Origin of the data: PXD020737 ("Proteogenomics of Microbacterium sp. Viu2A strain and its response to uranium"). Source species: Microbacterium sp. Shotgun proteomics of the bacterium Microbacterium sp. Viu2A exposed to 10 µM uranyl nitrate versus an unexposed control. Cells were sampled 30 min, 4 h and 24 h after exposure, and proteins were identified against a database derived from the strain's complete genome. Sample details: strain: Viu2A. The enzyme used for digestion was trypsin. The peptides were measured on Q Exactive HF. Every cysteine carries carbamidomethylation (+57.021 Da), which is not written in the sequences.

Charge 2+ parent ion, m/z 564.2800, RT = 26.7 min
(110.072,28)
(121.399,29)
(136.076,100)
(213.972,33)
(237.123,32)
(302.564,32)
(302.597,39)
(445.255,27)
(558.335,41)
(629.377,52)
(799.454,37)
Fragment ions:
ion	m/z
imm. Y	136.076
a2	237.123
y4	445.255
y5	558.335
y6	629.377
Peptide call: YTSM[+15.9949]ALAQAR
Confidence: 90%
Competing matches: none in contention
Precursor error: +1.2 ppm; Neutral mass: 1126.545 Da; Stretches of unproven order: Y1-M4, A7-R10